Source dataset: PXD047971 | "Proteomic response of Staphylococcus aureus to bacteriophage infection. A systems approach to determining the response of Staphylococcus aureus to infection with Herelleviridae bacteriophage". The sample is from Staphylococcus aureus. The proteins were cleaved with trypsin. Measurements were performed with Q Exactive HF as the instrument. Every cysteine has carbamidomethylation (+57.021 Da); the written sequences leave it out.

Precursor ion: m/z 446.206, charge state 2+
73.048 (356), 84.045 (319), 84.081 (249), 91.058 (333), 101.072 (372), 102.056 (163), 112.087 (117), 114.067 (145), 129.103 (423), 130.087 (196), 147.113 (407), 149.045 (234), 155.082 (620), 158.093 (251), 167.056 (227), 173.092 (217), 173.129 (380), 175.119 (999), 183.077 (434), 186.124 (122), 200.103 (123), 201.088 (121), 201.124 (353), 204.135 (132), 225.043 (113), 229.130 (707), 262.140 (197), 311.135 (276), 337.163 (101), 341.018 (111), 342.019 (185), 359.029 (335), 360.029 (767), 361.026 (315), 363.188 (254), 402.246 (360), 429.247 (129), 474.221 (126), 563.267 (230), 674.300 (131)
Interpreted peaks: 84.045 = imm. E-H2O, 84.081 = imm. K-NH3, 101.072 = imm. Q, 102.056 = a(1), 129.103 = y(1)-H2O, 130.087 = y(1)-NH3, 147.113 = y(1), 173.092 = a(2), 183.077 = b(2)-H2O, 201.088 = b(2), 262.140 = y(2), 311.135 = b(3)-H2O, 337.163 = y(6)-H2O^2, 363.188 = y(3), 474.221 = y(4)-H2O, 563.267 = y(5), 674.300 = y(6)-NH3
Proposed peptides:
1. EAQAETDK (near certain, 99%)
Modified residues: none | Explained intensity: 36% | Bond coverage: 5 of 7 | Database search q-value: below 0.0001 | Observed mass: 890.397 Da